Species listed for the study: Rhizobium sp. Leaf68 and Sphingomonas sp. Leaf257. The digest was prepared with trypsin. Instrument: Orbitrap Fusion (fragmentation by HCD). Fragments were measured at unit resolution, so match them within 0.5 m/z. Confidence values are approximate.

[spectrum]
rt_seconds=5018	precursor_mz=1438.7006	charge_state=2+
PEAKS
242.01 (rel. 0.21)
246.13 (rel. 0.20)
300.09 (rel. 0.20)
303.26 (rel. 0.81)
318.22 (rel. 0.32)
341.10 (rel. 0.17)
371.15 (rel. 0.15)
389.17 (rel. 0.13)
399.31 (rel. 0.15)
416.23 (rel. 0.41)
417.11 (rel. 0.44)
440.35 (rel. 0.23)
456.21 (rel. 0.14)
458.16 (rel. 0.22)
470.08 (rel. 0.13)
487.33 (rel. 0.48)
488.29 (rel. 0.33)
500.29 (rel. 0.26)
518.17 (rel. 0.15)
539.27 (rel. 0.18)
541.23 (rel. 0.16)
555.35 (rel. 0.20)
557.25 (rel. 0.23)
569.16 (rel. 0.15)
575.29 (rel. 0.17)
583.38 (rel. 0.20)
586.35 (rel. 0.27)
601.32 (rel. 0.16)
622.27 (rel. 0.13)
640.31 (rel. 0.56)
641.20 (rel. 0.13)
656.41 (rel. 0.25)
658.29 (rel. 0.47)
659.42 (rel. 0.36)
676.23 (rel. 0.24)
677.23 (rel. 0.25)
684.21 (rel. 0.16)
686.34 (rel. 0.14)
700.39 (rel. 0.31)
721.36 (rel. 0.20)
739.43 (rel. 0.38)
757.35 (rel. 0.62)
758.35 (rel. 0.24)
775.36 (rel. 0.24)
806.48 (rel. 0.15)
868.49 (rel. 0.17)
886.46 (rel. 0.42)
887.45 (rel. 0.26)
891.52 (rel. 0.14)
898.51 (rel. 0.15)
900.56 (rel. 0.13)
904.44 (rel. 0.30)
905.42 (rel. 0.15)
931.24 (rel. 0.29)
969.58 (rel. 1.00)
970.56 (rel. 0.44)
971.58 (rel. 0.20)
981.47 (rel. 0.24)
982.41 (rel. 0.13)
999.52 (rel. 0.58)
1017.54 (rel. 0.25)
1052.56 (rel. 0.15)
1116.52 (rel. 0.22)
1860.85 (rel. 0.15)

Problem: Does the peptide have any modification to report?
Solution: Yes. On the peptide: oxidation on M18.

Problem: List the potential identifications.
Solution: TTDVTGTVELPEGTEMVM[Oxidation]PGDNVALGVK
ID confidence: fairly high
Next best: TTDVTGTVELPEGTEM[Oxidation]VMPGDNVALGVK, very low

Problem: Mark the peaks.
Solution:
| m/z | ion |
|---|---|
| 246.13 | y2+ |
| 300.09 | b3-H2O+ |
| 303.26 | y3+ |
| 318.22 | b3+ |
| 389.17 | a4+ |
| 399.31 | b4-H2O+ or y4-NH3+ |
| 416.23 | y4+ |
| 417.11 | b4+ |
| 487.33 | y5+ |
| 500.29 | b5-H2O+ |
| 518.17 | b5+ |
| 557.25 | b6-H2O+ |
| 575.29 | b6+ |
| 586.35 | y6+ |
| 658.29 | b7-H2O+ |
| 676.23 | b7+ |
| 700.39 | y7+ |
| 757.35 | b8-H2O+ |
| 758.35 | b8-H2O+ isotope |
| 775.36 | b8+ |
| 886.46 | b9-H2O+ |
| 887.45 | b9-H2O+ isotope |
| 904.44 | b9+ |
| 905.42 | b9+ isotope |
| 969.58 | y10+ |
| 970.56 | y10+ isotope |
| 999.52 | b10-H2O+ |
| 1017.54 | b10+ |
| 1116.52 | y11+ |

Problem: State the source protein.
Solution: Elongation factor Tu (tuf, A0A147J9N6, Sphingomonas sanguinis), residues 338 to 365.

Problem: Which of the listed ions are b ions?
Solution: b3, b4, b5, b6, b7, b8, b9 and b10.